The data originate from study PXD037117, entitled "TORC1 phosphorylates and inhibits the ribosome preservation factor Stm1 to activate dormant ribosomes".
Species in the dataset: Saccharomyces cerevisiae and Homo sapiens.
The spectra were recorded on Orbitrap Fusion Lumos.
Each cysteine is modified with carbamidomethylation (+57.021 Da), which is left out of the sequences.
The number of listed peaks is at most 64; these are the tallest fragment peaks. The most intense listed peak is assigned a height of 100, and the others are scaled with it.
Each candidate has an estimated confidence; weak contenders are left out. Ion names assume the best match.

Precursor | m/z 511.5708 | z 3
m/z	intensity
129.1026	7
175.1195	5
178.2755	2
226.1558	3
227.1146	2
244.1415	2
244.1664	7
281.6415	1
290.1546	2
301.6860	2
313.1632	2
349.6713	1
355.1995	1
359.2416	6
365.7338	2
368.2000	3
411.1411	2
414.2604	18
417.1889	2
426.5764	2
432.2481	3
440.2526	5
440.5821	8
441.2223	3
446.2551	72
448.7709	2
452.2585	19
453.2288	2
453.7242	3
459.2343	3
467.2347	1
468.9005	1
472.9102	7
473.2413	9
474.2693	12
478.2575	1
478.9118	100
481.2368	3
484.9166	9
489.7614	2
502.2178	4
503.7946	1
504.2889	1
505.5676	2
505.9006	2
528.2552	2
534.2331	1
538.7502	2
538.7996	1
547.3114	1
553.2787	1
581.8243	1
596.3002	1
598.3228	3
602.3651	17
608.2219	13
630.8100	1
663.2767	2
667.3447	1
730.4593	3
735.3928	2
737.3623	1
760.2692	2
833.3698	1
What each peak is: 175.1195 is y1 +R | 359.2416 is y3 +IA | 474.2693 is y4 +D | 602.3651 is y5 +K | 301.6860 is y5(2+) | 730.4593 is y6 +K | 365.7338 is y6(2+) | 414.2604 is y7(2+) +P | 244.1415 is b2 +SR | 411.1411 is b3 +S[Phospho] | 448.7709 is y8-H3PO4(2+) | 553.2787 is y9-NH3(2+) | 596.3002 is y10-H3PO4(2+) | 227.1146 is b2-NH3 | 313.1632 is b3-H3PO4 | 441.2223 is b4-H3PO4 | 608.2219 is b5-H3PO4 | 833.3698 is b7-H3PO4 | 417.1889 is b7-H3PO4(2+) | 481.2368 is b8-H3PO4(2+) | 538.7502 is b9-H3PO4(2+) | 630.8100 is b11-H3PO4(2+) | 478.9118 is prec-H3PO4(3+) | 505.5676 is prec-H2O(3+) | 505.9006 is prec-NH3(3+) | 226.1558 is int(PK)
Putative peptide: SRS[Phospho]QS[Phospho]PKKDIAR (0.98)
Modifications: phosphorylation on S3 and phosphorylation on S5
Explained intensity: 51%